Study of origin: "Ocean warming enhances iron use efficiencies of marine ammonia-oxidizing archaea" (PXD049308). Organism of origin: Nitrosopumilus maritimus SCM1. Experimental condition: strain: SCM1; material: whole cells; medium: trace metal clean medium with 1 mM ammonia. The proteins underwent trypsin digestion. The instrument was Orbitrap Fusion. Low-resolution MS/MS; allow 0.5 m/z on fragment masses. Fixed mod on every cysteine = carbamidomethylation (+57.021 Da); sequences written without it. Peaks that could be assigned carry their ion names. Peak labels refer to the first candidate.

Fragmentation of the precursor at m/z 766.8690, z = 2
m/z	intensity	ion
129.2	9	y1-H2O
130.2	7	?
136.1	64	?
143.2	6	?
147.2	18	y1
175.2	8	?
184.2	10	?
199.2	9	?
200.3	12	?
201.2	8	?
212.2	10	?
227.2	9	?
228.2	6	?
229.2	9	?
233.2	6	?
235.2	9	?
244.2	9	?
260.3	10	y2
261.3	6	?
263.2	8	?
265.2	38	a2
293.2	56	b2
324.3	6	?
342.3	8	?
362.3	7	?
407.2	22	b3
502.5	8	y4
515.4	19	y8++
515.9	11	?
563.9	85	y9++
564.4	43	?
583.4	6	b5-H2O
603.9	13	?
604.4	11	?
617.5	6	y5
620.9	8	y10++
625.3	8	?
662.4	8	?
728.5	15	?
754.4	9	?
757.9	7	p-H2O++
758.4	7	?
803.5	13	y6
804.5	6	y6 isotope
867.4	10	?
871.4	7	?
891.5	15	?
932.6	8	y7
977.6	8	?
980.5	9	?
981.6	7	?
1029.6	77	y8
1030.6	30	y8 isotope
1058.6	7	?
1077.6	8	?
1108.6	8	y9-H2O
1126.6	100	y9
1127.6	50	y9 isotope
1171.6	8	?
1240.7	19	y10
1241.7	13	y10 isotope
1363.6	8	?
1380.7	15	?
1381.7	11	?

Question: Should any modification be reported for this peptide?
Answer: Negative.

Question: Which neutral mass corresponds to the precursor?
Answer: It comes to 1531.723 Da, via (m/z − 1.00728) × 2.

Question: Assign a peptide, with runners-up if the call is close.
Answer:
* YENPPEWDEILK (99%)

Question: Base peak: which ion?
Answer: m/z 1126.6 is identified as y9, representing the last 9 residues (PPEWDEILK), charge 1+.

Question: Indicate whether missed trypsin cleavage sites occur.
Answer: Missed sites: 0.

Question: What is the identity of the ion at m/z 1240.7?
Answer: At m/z 1240.7 the ion is y10, which denotes the last 10 residues (NPPEWDEILK), charge 1+.

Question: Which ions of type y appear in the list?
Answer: y1, y2, y4, y5, y6, y7, y8, y9 and y10.